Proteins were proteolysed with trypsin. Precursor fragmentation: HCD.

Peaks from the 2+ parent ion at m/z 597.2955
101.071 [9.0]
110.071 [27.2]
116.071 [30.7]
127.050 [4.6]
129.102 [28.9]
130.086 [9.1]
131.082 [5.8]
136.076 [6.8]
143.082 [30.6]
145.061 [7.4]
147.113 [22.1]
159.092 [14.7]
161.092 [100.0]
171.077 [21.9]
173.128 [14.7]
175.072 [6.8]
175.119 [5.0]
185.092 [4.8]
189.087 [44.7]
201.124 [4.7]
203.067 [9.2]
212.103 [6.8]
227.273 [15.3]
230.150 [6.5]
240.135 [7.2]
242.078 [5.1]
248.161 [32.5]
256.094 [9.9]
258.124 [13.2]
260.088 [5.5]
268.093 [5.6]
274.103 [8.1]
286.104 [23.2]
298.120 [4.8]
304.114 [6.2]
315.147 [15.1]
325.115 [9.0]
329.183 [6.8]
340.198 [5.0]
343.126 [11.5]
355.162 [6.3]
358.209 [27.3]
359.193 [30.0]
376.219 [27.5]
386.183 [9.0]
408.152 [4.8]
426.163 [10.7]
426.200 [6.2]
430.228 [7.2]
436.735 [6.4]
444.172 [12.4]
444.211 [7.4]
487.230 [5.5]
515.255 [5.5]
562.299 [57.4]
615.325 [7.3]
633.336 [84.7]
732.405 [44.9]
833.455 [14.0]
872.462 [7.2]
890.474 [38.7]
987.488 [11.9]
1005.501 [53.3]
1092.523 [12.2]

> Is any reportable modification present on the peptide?
None to report.

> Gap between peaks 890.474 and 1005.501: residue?
A gap of 115.027 fits aspartate (D), residue mass 115.027.

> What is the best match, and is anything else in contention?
{"TSDGTVAWQTK": "99%"}

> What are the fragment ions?
147.113  y1
248.161  y2
376.219  y3
562.299  y4
633.336  y5
732.405  y6
833.455  y7
890.474  y8
1005.501  y9
189.087  b2
304.114  b3
129.102  y1-H2O
130.086  y1-NH3
230.150  y2-H2O
358.209  y3-H2O
359.193  y3-NH3
615.325  y5-H2O
872.462  y8-H2O
436.735  y8-H2O^2+
987.488  y9-H2O
171.077  b2-H2O
286.104  b3-H2O
343.126  b4-H2O
444.172  b5-H2O
161.092  a2
173.128  int(TV-CO)
175.072  int(SD-CO)
201.124  int(TV)
203.067  int(SD)
242.078  int(SDG-H2O)
256.094  int(DGT-H2O)
258.124  int(AW)
260.088  int(SDG)
274.103  int(DGT)
315.147  int(WQ)
329.183  int(GTVA)
386.183  int(AWQ)
487.230  int(AWQT)
101.071  immonium Q
159.092  immonium W

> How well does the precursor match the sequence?
That is an error of +3.4 ppm, since the calculated m/z is 597.2935.

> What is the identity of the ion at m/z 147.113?
The peak at m/z 147.113 is y1: the last residue (K), charge 1+.

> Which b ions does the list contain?
b2 and b3.

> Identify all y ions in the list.
y1, y2, y3, y4, y5, y6, y7, y8 and y9.